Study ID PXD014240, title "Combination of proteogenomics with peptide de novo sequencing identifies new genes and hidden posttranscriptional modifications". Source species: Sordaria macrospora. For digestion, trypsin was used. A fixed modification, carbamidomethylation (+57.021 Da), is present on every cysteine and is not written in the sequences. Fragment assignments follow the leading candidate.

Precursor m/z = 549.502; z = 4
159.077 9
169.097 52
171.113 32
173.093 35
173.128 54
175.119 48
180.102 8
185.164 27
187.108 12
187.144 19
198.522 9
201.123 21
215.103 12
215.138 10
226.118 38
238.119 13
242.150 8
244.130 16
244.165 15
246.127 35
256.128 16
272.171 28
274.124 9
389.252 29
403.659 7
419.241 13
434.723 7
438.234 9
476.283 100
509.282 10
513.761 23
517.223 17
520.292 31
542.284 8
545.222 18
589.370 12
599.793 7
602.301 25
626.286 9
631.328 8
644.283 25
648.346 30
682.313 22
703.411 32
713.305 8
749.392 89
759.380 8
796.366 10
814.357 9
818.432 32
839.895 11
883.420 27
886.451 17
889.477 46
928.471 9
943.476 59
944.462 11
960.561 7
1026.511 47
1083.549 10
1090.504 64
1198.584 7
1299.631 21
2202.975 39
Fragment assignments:
175.12	y(1) +R
272.17	y(2) +P
419.24	y(3) +F
520.29	y(4) +T
648.35	y(5) +Q
749.39	y(6) +T
886.45	y(7) +H
943.48	y(8) +G
1090.50	y(9) +M[+15.9949]
602.30	y(10)++ +I
682.31	y(11)++ +C
215.10	b(2) +VD
644.28	b(6)
631.33	y(5)-NH3
434.72	y(7)-H2O++
1026.51	y(9)-CH4SO
1299.63	y(11)-CH4SO
626.29	b(6)-H2O
713.31	b(7)-H2O
814.36	b(8)-H2O
187.11	a(2)
Sequence: VDKDGESTCIM[+15.9949]GHTQTFPR
How sure: firm
PTMs: oxidation on M11
Elemental formula: C90H143N27O33S2
Explained intensity: 39%
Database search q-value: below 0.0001
Protein match: Vacuolar protein sorting/targeting protein 10 (SMACR_04327, A0A8S9A505)
Taxon: Sordaria macrospora
Neutral mass: 2193.979 Da
Order taken from the database: V1-D2, K3-E6, S7-T8